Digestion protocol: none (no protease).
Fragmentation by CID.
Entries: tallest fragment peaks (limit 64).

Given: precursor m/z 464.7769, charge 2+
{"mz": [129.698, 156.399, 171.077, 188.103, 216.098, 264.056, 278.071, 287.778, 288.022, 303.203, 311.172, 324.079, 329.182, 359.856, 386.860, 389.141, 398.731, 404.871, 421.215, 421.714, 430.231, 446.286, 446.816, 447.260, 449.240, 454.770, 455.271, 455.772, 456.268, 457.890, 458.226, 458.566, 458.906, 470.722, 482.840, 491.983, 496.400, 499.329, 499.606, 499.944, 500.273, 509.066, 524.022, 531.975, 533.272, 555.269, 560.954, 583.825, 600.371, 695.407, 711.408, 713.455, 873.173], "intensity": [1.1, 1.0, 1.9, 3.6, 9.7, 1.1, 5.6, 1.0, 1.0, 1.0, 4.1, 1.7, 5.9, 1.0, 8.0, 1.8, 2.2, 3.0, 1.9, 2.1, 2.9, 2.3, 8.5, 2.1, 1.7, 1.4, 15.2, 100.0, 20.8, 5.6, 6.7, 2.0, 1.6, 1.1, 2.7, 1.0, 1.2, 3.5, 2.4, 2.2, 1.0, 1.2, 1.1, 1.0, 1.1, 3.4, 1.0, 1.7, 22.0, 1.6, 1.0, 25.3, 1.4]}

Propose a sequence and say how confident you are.
NTITPVVGK (prob. 98%)

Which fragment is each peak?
[(188.103, "a2"), (216.098, "b2"), (303.203, "y3"), (311.172, "b3-H2O"), (329.182, "b3"), (430.231, "b4"), (455.772, "parent-H2O^2"), (456.268, "parent-NH3^2"), (499.329, "y5"), (600.371, "y6"), (713.455, "y7")]

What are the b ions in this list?
b2, b3 and b4.

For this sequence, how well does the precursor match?
Theory gives m/z 464.7767; the error is then +0.3 ppm.

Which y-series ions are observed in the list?
y3, y5, y6 and y7.

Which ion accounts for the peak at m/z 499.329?
The m/z 499.329 peak is y5, meaning the last 5 residues (PVVGK), charge 1+.